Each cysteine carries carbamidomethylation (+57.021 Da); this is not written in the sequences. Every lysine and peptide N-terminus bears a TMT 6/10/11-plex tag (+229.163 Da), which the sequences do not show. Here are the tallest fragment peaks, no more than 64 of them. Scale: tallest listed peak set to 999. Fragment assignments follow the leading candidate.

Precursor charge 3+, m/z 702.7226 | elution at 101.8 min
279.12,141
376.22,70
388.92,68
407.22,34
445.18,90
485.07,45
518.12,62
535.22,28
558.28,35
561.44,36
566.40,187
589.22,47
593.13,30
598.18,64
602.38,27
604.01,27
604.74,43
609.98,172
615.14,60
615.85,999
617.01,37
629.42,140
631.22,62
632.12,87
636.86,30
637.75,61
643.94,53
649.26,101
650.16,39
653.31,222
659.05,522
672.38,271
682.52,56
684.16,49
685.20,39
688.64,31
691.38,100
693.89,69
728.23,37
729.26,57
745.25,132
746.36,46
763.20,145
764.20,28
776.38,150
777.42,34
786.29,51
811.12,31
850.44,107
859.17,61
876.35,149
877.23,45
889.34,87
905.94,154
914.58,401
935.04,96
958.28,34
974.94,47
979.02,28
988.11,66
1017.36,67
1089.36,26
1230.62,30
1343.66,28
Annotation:
279.12,y2 +FL
407.22,y3 +Q
535.22,y4 +Q
649.26,y5 +N
763.20,y6 +N
876.35,y7 +L
445.18,b2 +TN
558.28,b3 +I
629.42,b4 +A
776.38,b5 +F
889.34,b6 +L
566.40,b8^2+ +QN
1230.62,b9 +V
615.85,b9^2+
1343.66,b10 +L
672.38,b10^2+
850.44,b13^2+ +NNQ
914.58,b14^2+ +Q
988.11,b15^2+ +F
631.22,y5-18
745.25,y6-18
979.02,b15-18^2+
905.94,b14-18^2+ or b14-17^2+
650.16,y5 M+1
764.20,y6 M+1
877.23,y7 M+1
ID: TNIAFLQNVLNNQQFL
Chance of being right: 0.99
Calculated monoisotopic mass: 2105.1472 Da
Share of listed intensity explained: 58%
Protein match: Pyruvate carboxylase, mitochondrial (PC, P11498)
Taxon: Homo sapiens
Observed mass: 2105.146 Da
Order not shown by the fragments: T1-N2, Q7-N8

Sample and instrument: The sample analysed here came from Homo sapiens. Recorded for this sample: material: cells (streptavidin-enriched proximity-labeled proteins); genotype: doxycycline-inducible AT1R-APEX overexpression; extract: biotin-streptavidin enrichment; method: TMT multiplexed labeling, Orbitrap. Digestion of the proteins employed trypsin. Fragmentation type: CID. Low-resolution MS/MS; allow 0.5 m/z on fragment masses.